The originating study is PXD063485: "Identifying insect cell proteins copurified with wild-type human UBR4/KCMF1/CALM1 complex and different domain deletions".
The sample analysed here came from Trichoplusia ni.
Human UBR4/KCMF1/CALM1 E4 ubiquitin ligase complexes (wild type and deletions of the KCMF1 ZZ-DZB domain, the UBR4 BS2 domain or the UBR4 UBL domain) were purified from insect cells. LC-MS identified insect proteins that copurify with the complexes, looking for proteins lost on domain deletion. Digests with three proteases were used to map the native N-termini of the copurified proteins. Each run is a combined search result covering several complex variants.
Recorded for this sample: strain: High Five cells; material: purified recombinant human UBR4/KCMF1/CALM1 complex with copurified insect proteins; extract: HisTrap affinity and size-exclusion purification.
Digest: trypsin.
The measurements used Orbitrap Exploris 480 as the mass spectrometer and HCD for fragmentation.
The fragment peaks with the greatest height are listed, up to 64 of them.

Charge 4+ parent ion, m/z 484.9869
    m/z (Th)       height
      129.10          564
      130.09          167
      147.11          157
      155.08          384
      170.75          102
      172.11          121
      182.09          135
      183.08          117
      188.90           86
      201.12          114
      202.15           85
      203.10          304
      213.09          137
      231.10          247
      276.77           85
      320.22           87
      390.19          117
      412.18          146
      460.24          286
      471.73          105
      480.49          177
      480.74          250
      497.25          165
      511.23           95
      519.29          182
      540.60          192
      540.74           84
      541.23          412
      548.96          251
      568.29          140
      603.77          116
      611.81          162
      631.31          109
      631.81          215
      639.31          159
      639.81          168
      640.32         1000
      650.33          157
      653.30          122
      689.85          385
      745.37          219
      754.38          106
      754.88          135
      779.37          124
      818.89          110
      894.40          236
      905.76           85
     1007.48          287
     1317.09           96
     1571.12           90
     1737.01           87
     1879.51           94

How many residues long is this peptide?
17 amino acid residues.

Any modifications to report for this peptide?
Nope.

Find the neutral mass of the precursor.
First m/z − 1.00728, then × 4: 1935.918 Da.

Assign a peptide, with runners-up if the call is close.
QATEEVGSKLDEMERSK
Probability correct: 99%

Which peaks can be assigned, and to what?
147.11: y1
519.29: y4
650.33: y5
779.37: y6
390.19: y6++
894.40: y7
1007.48: y8
568.29: y9++
611.81: y10++
640.32: y11++
689.85: y12++
460.24: y12+++
754.38: y13++
818.89: y14++
129.10: y1-H2O
130.09: y1-NH3
631.31: y11-H2O++
745.37: y13-H2O++
182.09: b2-H2O
183.08: b2-NH3
412.18: b4-H2O
541.23: b5-H2O
172.11: a2
480.49: p-H2O++++
203.10: int TE-CO
213.09: int TE-H2O
231.10: int TE
480.74: p-H2O++++ 13C
754.88: y13++ 13C